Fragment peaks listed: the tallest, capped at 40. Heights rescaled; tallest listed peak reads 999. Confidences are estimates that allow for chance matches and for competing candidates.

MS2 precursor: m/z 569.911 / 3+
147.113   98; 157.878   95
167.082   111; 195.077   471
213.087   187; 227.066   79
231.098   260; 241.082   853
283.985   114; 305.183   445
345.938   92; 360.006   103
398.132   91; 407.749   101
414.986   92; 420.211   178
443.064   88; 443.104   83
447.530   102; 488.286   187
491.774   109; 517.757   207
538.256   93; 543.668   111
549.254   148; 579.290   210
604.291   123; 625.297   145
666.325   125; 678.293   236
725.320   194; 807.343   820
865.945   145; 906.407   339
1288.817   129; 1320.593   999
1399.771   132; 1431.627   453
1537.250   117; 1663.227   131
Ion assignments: 147.113 is y1, 231.098 is a2, 241.082 is b2-H2O, 305.183 is y3, 420.211 is y4, 517.757 is y9²⁺, 549.254 is y5, 678.293 is y6, 725.320 is y13²⁺, 807.343 is y7, 906.407 is y8, 1320.593 is y12, 1431.627 is y13-H2O
Likeliest peptide: EEEDGNKVEEEDGTK
Probability: 99%
Lower-ranked matches: none close
Mods: none
Matched intensity: 59%
Bond coverage: 10 of 14
Organism: Mus musculus
Measured neutral mass: 1706.711 Da
Order taken from the database: D4-N6, G13-T14

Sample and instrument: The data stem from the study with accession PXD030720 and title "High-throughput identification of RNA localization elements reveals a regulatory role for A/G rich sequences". The sample comes from Mus musculus. Sample conditions: material: RNA pull-down eluate from differentiated neuronal cell lysate; extract: desthiobiotinylated RNA affinity purification. Cleaved with trypsin. Acquisition was done on Q Exactive HF. The peak lists were processed by MaxQuant, which moves fragments of known charge to their 1+ m/z.